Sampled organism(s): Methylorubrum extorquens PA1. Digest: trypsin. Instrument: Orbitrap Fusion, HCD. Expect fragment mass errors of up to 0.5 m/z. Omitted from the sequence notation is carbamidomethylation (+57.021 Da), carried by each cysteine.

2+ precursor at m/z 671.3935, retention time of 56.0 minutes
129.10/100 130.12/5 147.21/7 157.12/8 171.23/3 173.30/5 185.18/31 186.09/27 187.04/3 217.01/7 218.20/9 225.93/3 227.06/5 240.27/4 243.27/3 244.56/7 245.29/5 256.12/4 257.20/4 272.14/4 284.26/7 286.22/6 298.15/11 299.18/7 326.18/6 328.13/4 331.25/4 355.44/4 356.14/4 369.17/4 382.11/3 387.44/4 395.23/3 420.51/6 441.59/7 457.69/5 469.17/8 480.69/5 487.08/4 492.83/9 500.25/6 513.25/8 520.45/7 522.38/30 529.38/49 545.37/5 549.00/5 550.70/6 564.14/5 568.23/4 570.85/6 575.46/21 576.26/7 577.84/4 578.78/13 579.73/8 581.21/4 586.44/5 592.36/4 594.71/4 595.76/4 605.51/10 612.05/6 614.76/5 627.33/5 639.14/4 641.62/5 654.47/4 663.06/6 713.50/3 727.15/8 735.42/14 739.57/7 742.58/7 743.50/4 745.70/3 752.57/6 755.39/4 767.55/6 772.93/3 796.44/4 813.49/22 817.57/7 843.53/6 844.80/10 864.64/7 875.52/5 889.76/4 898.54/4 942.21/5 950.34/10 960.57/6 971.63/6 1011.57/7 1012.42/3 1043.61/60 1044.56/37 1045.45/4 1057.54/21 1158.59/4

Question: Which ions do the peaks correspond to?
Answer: 129.10 -> y1-18, 147.21 -> y1, 171.23 -> b2, 218.20 -> y2, 331.25 -> y3, 513.25 -> y9-18^2, 522.38 -> y9^2, 575.46 -> y5, 576.26 -> y5 13C, 654.47 -> b6, 767.55 -> b7, 817.57 -> y7, 864.64 -> b8, 1011.57 -> b9, 1012.42 -> b9 13C, 1043.61 -> y9, 1044.56 -> y9 13C

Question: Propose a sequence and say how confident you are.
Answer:
* LGKPEEIPFLAK - almost certain

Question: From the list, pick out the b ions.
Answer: b2, b6, b7, b8 and b9.

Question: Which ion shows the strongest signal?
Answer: The peak at m/z 129.10 is y1-18: the last residue (K), charge 1+ after loss of water.

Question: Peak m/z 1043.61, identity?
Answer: m/z 1043.61 is labelled y9, which refers to the last 9 residues (PEEIPFLAK), charge 1+.

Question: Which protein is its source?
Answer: Formate dehydrogenase (KEC54_25360, A0AAX3WHX1), residues 90 to 101 (shared; other genes: 2).